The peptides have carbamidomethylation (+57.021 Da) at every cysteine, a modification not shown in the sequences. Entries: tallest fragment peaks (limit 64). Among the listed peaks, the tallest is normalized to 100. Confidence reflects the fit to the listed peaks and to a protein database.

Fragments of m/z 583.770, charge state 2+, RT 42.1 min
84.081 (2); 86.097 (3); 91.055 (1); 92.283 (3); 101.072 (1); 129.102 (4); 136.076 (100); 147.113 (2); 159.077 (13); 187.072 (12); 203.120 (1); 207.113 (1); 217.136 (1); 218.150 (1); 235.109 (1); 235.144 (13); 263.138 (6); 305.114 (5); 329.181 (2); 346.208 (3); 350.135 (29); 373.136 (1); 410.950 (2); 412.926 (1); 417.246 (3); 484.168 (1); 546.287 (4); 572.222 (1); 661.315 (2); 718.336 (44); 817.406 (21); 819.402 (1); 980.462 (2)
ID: DAYVGDEAQAK
Estimated confidence: 0.99
Modified residues: none
Elemental formula: C49H75N13O20
Monoisotopic mass: 1165.5251 Da
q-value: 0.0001
Stretches of unproven order: D1-A2
Peak annotations: 147.113 [y1]; 218.150 [y2]; 346.208 [y3]; 417.246 [y4]; 546.287 [y5]; 661.315 [y6]; 718.336 [y7]; 817.406 [y8]; 980.462 [y9]; 187.072 [b2]; 350.135 [b3]; 129.102 [y1-H2O]; 329.181 [y3-NH3]; 159.077 [a2]; 207.113 [internal AY-CO]; 235.109 [internal AY]; 235.144 [internal YV-CO]; 263.138 [internal YV]; 373.136 [internal GDEA]; 84.081 [imm. K-NH3]; 101.072 [imm. Q]; 136.076 [imm. Y]

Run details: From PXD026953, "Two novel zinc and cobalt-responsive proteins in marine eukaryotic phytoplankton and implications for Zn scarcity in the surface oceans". Peptides were generated by digestion with trypsin. The instrument in this experiment was Q Exactive.